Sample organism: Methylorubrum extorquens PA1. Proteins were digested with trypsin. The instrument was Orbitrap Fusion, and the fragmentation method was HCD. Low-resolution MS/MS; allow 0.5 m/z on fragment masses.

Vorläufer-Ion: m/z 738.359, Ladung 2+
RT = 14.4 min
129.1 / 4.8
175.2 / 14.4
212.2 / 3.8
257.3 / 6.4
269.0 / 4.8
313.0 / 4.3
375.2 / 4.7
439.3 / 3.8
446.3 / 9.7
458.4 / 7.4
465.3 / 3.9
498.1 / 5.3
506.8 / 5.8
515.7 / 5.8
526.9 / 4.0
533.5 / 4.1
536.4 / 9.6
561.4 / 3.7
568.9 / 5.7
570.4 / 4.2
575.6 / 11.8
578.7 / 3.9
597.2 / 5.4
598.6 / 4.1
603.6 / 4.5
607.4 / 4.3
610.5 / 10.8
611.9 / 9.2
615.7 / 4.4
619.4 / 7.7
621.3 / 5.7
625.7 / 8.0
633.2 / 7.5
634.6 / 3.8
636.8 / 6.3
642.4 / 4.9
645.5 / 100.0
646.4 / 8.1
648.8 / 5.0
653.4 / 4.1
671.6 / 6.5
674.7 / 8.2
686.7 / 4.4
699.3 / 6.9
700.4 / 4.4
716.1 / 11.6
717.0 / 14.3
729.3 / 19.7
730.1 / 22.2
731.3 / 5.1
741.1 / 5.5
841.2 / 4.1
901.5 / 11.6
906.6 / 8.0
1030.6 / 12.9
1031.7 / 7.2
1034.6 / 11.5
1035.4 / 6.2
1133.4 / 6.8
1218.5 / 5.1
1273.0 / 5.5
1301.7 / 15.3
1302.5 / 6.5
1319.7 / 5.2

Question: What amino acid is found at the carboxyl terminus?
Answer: R (arginine).

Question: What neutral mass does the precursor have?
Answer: That works out to 1474.703 Da: (m/z − 1.00728) × 2.

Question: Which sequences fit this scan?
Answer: ADRVQTTEEAAER (0.99)

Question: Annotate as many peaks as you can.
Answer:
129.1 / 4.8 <unknown>
175.2 / 14.4 <y1>
212.2 / 3.8 <unknown>
257.3 / 6.4 <unknown>
269.0 / 4.8 <unknown>
313.0 / 4.3 <unknown>
375.2 / 4.7 <y3>
439.3 / 3.8 <unknown>
446.3 / 9.7 <y4>
458.4 / 7.4 <unknown>
465.3 / 3.9 <unknown>
498.1 / 5.3 <unknown>
506.8 / 5.8 <unknown>
515.7 / 5.8 <unknown>
526.9 / 4.0 <unknown>
533.5 / 4.1 <unknown>
536.4 / 9.6 <unknown>
561.4 / 3.7 <unknown>
568.9 / 5.7 <unknown>
570.4 / 4.2 <b5>
575.6 / 11.8 <y5>
578.7 / 3.9 <unknown>
597.2 / 5.4 <unknown>
598.6 / 4.1 <unknown>
603.6 / 4.5 <unknown>
607.4 / 4.3 <unknown>
610.5 / 10.8 <unknown>
611.9 / 9.2 <unknown>
615.7 / 4.4 <unknown>
619.4 / 7.7 <unknown>
621.3 / 5.7 <unknown>
625.7 / 8.0 <unknown>
633.2 / 7.5 <unknown>
634.6 / 3.8 <unknown>
636.8 / 6.3 <unknown>
642.4 / 4.9 <unknown>
645.5 / 100.0 <y11++>
646.4 / 8.1 <unknown>
648.8 / 5.0 <unknown>
653.4 / 4.1 <b6-H2O>
671.6 / 6.5 <unknown>
674.7 / 8.2 <unknown>
686.7 / 4.4 <unknown>
699.3 / 6.9 <unknown>
700.4 / 4.4 <unknown>
716.1 / 11.6 <unknown>
717.0 / 14.3 <unknown>
729.3 / 19.7 <parent-H2O++>
730.1 / 22.2 <unknown>
731.3 / 5.1 <unknown>
741.1 / 5.5 <unknown>
841.2 / 4.1 <unknown>
901.5 / 11.6 <b8>
906.6 / 8.0 <y8>
1030.6 / 12.9 <b9>
1031.7 / 7.2 <b9 isotope>
1034.6 / 11.5 <y9>
1035.4 / 6.2 <y9 isotope>
1133.4 / 6.8 <unknown>
1218.5 / 5.1 <unknown>
1273.0 / 5.5 <unknown>
1301.7 / 15.3 <b12>
1302.5 / 6.5 <b12 isotope>
1319.7 / 5.2 <unknown>

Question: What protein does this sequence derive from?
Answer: DUF1508 domain-containing protein (BK022_15025, A0A1S1P5Y1), residues 37 to 49.

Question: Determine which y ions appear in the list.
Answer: y1, y3, y4, y5, y8, y9 and y11.